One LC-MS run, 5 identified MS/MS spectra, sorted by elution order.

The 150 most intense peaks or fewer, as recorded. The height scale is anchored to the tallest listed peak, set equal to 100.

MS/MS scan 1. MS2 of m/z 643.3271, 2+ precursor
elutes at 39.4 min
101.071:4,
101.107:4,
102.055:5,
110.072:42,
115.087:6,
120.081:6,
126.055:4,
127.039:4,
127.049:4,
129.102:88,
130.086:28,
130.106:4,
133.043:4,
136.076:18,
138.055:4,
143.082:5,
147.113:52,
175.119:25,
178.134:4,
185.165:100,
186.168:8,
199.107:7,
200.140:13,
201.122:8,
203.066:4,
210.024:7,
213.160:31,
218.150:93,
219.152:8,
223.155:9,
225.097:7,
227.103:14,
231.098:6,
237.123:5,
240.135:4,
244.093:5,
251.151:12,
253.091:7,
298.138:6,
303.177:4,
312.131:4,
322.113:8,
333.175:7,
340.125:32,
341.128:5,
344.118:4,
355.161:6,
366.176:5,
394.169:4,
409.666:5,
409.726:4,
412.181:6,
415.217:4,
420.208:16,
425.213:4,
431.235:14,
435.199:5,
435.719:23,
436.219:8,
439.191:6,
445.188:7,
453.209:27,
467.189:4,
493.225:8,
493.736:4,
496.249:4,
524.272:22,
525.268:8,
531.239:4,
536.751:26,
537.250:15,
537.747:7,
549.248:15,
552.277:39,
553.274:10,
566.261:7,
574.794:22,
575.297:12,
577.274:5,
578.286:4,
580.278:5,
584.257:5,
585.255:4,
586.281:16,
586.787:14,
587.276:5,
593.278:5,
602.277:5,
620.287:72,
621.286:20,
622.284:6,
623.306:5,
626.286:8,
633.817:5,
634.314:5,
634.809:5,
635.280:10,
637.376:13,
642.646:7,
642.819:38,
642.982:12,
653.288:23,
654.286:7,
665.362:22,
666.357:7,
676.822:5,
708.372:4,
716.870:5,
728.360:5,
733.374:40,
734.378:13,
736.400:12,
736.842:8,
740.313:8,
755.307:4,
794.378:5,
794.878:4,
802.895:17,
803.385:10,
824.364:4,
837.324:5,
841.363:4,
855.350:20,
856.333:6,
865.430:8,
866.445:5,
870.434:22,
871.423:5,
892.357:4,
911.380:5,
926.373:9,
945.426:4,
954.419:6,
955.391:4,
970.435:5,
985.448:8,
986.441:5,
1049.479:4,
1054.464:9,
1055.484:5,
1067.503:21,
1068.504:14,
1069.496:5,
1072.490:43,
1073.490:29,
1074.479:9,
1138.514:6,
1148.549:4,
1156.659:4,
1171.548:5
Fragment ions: 147.113 = y1 +K; 218.150 = y2 +A; 333.175 = y3 +D; 420.208 = y4 +S; 549.248 = y5 +E; 620.287 = y6 +A; 733.374 = y7 +I; 870.434 = y8 +H; 435.719 = y8(2+); 985.448 = y9 +D; 493.225 = y9(2+); 1072.490 = y10 +S; 536.751 = y10(2+); 1171.548 = y11 +V; 586.281 = y11(2+); 213.160 = b2 +LV; 415.217 = b4 +SD; 552.277 = b5 +H; 665.362 = b6 +I; 736.400 = b7 +A; 865.430 = b8 +E; 1067.503 = b10 +SD; 129.102 = y1-H2O; 130.086 = y1-NH3; 200.140 = y2-H2O; 201.122 = y2-NH3; 531.239 = y5-H2O; 602.277 = y6-H2O; 1054.464 = y10-H2O; 577.274 = y11-H2O(2+); 1049.479 = b10-H2O; 185.165 = a2; 633.817 = parent-H2O(2+); 203.066 = internal SD; 223.155 = internal HI-CO; 225.097 = internal DH-CO; 251.151 = internal HI; 253.091 = internal DH; 322.113 = internal SDH-H2O; 340.125 = internal SDH; 366.176 = internal DHI; 439.191 = internal VSDH; 453.209 = internal SDHI; 101.107 = immonium K; 102.055 = immonium E; 110.072 = immonium H; 130.106 = y1-H2O 13C; 186.168 = a2 13C; 219.152 = y2 13C; 341.128 = internal SDH 13C; 436.219 = y8(2+) 13C; 537.250 = y10(2+) 13C; 537.747 = y10(2+) 13C2; 586.787 = y11(2+) 13C; 621.286 = y6 13C; 622.284 = y6 13C2; 634.314 = parent-H2O(2+) 13C; 734.378 = y7 13C; 1068.504 = b10 13C; 1073.490 = y10 13C
Assignment: LVSDHIAESDAK as its M+1 isotope
Est. probability: 99%

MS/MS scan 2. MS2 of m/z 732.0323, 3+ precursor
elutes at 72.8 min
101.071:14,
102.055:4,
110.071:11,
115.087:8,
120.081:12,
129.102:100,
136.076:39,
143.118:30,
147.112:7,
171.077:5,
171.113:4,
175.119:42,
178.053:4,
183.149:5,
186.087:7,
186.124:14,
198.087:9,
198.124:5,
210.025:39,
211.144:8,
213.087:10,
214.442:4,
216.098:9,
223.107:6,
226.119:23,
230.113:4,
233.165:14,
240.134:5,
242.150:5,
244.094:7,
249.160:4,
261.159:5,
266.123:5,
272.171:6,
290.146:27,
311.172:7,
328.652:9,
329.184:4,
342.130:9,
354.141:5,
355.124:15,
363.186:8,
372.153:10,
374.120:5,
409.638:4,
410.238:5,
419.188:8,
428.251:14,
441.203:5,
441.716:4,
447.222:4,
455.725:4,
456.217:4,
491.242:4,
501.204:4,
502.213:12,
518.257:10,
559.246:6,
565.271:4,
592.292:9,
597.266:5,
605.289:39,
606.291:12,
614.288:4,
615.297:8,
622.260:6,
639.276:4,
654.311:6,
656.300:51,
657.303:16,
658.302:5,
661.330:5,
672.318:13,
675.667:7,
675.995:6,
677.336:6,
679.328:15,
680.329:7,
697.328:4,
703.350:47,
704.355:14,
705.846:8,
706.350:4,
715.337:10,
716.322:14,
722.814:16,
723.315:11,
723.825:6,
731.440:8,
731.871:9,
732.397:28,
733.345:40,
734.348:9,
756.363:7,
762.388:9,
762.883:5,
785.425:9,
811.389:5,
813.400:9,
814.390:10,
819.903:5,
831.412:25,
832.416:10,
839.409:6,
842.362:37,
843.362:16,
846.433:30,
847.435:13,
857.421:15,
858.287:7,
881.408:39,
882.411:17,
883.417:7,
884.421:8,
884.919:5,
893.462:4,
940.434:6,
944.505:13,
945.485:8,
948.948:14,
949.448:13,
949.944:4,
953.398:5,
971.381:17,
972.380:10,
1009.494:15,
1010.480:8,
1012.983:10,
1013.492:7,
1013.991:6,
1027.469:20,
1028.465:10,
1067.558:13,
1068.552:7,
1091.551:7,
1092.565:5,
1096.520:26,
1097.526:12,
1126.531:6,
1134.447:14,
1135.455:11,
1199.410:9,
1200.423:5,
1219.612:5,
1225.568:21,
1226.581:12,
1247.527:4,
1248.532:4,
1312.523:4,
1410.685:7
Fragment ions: 147.112 = y1 +K; 363.186 = y3 +TD; 592.292 = y5 +TQ; 679.328 = y6 +S; 1027.469 = y9 +GQY; 1126.531 = y10 +V; 261.159 = b2 +FI; 491.242 = b4 +TE; 756.363 = b6 +HQ; 857.421 = b7 +T; 1067.558 = b9 +PL; 129.102 = y1-H2O; 839.409 = b7-H2O; 233.165 = a2; 101.071 = immonium Q; 102.055 = immonium E; 110.071 = immonium H; 120.081 = immonium F; 136.076 = immonium Y; 680.329 = y6 13C; 1028.465 = y9 13C
Assignment: FITEHQTPLVGQYSTQTDK as its M+1 isotope
Est. probability: 90%

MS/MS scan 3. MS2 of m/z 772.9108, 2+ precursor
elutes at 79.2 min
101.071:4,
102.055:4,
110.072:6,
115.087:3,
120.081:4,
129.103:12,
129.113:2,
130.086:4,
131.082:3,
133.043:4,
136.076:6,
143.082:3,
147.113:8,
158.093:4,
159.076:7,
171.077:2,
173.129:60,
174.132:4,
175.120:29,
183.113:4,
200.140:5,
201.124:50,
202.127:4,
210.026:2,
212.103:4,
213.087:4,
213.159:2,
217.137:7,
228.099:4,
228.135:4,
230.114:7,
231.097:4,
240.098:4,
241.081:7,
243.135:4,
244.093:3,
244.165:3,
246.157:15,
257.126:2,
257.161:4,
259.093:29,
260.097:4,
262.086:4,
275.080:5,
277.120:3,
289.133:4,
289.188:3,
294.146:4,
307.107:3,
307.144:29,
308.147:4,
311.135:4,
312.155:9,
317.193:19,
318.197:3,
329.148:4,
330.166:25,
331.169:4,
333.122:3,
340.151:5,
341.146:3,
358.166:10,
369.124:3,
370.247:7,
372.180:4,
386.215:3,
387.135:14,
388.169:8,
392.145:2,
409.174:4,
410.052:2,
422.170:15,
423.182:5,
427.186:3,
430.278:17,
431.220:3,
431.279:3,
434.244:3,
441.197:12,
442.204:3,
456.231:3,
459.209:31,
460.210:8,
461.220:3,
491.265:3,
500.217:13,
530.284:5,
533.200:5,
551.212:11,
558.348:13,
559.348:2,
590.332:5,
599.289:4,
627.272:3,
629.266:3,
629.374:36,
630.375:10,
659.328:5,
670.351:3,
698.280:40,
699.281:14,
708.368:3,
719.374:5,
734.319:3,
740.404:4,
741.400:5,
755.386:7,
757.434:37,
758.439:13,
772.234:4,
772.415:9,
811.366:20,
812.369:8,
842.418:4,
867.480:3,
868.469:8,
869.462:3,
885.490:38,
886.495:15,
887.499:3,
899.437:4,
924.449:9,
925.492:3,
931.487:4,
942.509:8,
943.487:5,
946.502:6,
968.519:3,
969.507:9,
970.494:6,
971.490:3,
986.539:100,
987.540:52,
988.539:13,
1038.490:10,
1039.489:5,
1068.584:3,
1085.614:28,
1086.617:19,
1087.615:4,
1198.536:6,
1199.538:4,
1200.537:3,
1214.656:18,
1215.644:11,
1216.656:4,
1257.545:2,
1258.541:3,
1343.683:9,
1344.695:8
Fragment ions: 175.120 = y1 +R; 246.157 = y2 +A; 317.193 = y3 +A; 430.278 = y4 +L; 629.374 = y6 +AQ; 757.434 = y7 +Q; 885.490 = y8 +Q; 986.539 = y9 +T; 1085.614 = y10 +V; 1214.656 = y11 +E; 1343.683 = y12 +E; 201.124 = b2 +SL; 330.166 = b3 +E; 459.209 = b4 +E; 659.328 = b6 +VT; 158.093 = y1-NH3; 740.404 = y7-NH3; 868.469 = y8-NH3; 969.507 = y9-NH3; 1068.584 = y10-NH3; 183.113 = b2-H2O; 312.155 = b3-H2O; 441.197 = b4-H2O; 173.129 = a2; 115.087 = internal AA-CO; 143.082 = internal AA; 212.103 = internal TQ-H2O; 230.114 = internal TQ; 231.097 = internal EE-CO; 241.081 = internal EE-H2O; 243.135 = internal LE; 257.126 = internal QQ; 259.093 = internal EE; 372.180 = internal LEE; 101.071 = immonium Q; 102.055 = immonium E; 129.113 = immonium R; 174.132 = a2 13C; 202.127 = b2 13C; 260.097 = internal EE 13C; 318.197 = y3 13C; 331.169 = b3 13C; 431.279 = y4 13C; 442.204 = b4-H2O 13C; 460.210 = b4 13C; 630.375 = y6 13C; 758.439 = y7 13C; 886.495 = y8 13C; 887.499 = y8 13C2; 987.540 = y9 13C; 988.539 = y9 13C2; 1086.617 = y10 13C; 1087.615 = y10 13C2; 1344.695 = y12 13C
Assignment: SLEEVTQQAQLAAR as its M+1 isotope
Est. probability: 99%

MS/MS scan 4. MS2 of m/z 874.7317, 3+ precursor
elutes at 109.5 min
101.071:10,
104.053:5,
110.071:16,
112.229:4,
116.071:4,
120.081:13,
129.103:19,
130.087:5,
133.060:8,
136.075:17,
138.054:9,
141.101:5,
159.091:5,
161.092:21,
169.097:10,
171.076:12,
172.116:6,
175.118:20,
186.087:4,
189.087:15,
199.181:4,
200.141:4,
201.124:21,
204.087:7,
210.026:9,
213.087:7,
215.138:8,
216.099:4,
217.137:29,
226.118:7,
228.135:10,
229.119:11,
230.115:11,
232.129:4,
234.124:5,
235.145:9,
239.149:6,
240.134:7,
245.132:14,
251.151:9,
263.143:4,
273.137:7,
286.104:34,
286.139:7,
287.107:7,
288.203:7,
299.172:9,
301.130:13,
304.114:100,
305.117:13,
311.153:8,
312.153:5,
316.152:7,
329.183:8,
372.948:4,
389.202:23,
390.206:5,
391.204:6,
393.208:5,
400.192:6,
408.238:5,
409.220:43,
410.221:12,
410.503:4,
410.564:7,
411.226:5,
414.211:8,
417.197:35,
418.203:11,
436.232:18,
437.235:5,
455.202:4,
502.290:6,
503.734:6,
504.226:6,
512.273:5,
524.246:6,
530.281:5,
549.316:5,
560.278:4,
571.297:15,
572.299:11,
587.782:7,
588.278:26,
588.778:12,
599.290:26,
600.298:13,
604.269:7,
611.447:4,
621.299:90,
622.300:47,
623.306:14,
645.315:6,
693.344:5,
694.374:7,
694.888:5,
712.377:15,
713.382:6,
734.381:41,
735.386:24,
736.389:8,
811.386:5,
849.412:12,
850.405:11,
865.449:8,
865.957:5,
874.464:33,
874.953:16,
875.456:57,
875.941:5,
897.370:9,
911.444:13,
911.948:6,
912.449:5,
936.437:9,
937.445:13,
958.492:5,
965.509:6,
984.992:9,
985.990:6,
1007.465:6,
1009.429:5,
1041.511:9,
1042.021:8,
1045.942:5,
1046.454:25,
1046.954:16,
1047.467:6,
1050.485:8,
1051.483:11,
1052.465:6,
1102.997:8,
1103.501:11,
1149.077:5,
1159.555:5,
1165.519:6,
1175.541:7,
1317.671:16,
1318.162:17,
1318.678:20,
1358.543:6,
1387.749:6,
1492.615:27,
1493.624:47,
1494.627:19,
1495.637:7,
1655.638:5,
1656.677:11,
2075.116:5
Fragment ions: 175.118 = y1 +R; 409.220 = y3 +YA; 524.246 = y4 +D; 621.299 = y5 +P; 311.153 = y5(2+); 734.381 = y6 +I; 849.412 = y7 +D; 936.437 = y8 +S; 1051.483 = y9 +D; 1493.624 = y13; 1656.677 = y14 +Y; 897.370 = y15(2+) +H; 1046.454 = y18(2+) +GQL; 1102.997 = y19(2+) +I; 1159.555 = y20(2+) +I; 189.087 = b2 +TS; 304.114 = b3 +D; 417.197 = b4 +I; 530.281 = b5 +I; 965.509 = b9; 604.269 = y5-NH3; 1009.429 = y17-NH3(2+); 171.076 = b2-H2O; 286.104 = b3-H2O; 512.273 = b5-H2O; 161.092 = a2; 389.202 = a4; 502.290 = a5; 186.087 = internal GQ; 201.124 = internal DI-CO; 213.087 = internal PD; 229.119 = internal DI; 251.151 = internal LH; 273.137 = internal HY-CO; 299.172 = internal IGQ; 301.130 = internal HY; 316.152 = internal SDI; 414.211 = internal LHY; 436.232 = internal GQLH; 101.071 = immonium Q; 110.071 = immonium H; 136.075 = immonium Y; 287.107 = b3-H2O 13C; 305.117 = b3 13C; 390.206 = a4 13C; 410.221 = y3 13C; 411.226 = y3 13C2; 418.203 = b4 13C; 437.235 = internal GQLH 13C; 622.300 = y5 13C; 623.306 = y5 13C2; 735.386 = y6 13C; 736.389 = y6 13C2; 937.445 = y8 13C; 1046.954 = y18(2+) 13C; 1103.501 = y19(2+) 13C; 1494.627 = y13 13C; 1495.637 = y13 13C2
Assignment: TSDIIGQLHYPDDDDSDIPDYAR as its M+1 isotope
Est. probability: 99%

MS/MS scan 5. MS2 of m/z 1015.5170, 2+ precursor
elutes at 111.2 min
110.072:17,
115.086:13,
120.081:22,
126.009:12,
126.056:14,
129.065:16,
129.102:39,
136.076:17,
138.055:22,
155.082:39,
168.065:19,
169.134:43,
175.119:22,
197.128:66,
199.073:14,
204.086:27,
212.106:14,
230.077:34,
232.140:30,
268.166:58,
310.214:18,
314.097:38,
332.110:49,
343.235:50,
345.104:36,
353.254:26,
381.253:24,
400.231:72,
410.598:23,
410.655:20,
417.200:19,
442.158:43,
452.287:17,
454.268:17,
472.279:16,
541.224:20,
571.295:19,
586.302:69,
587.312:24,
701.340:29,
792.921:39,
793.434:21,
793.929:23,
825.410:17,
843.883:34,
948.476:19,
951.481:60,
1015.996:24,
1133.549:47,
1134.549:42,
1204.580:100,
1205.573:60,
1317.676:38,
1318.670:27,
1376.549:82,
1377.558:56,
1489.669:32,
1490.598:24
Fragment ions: 343.235 = y3 +PVK; 472.279 = y4 +E; 948.476 = y8; 1133.549 = y10 +GQ; 1204.580 = y11 +A; 1317.676 = y12 +I; 792.921 = y15(2+) +PGL; 332.110 = b3 +ESD; 129.102 = y1-H2O; 454.268 = y4-H2O; 199.073 = b2-H2O; 314.097 = b3-H2O; 268.166 = internal LPG; 452.287 = internal PGLIA; 120.081 = immonium F; 1134.549 = y10 13C; 1205.573 = y11 13C; 1318.670 = y12 13C
Assignment: ESDLPGLIAGQSNFQEPVK as its M+1 isotope
Est. probability: 90%

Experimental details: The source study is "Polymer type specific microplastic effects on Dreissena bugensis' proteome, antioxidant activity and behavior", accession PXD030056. Sample: Dreissena rostriformis bugensis. Quagga mussels (Dreissena bugensis) were exposed for nine days to microplastic particles of polyamide, polyethylene terephthalate, polystyrene or polylactic acid, or to ground mussel shell as a natural particle control. Behaviour, antioxidant enzyme activity and the digestive gland proteome were compared between exposure groups. Recorded for this sample: material: digestive gland. Proteins were proteolysed with trypsin. Instrument used: Q Exactive HF-X.